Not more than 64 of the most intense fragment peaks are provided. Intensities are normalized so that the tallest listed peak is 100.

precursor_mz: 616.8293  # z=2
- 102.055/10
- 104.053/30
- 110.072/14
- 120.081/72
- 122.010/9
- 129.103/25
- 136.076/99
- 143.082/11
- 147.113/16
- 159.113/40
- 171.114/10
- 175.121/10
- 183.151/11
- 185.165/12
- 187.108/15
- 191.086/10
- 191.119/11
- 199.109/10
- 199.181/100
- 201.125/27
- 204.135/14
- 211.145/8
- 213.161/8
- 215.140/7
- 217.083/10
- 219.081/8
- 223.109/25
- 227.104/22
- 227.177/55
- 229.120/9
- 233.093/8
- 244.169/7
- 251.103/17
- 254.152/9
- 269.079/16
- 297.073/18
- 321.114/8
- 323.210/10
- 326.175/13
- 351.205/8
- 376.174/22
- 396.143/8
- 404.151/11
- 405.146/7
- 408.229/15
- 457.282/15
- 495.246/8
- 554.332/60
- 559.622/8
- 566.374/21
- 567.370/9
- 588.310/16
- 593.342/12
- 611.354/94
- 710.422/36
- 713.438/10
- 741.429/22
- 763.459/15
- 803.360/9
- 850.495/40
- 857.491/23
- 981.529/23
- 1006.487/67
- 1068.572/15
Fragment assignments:
120.081: Imm-F
129.103: y1-18
147.113: y1
187.108: y2-17
199.181: a2
204.135: y2
227.177: b2
254.152: int(VGP)
269.079: int(C(+45.99)F-28)
297.073: int(C(+45.99)F)
351.205: int(VGPP)
376.174: b3
396.143: int(C(+45.99)FV)
457.282: y5
554.332: y6
611.354: y7
710.422: y8
857.491: y9
1006.487: y10
Peptide call: IIC(+45.99)FVGPPGVGK
Est. probability: 99%
Molecular formula: C57H93N13O13S2; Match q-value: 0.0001; From protein: Lon protease homolog, mitochondrial (PIM1, P36775); Protein positions: 627-638; Taxon: Saccharomyces cerevisiae; Neutral mass: 1231.644 Da; Order taken from the database: P8-V10

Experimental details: The sample under study is from Saccharomyces cerevisiae. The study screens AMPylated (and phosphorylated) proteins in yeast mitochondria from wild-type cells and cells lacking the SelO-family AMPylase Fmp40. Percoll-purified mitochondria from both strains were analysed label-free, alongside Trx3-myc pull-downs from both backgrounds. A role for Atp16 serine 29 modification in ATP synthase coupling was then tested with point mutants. Sample conditions: material: mitochondria; method: Orbitrap Exploris 480, DDA positive mode. Cleaved with trypsin.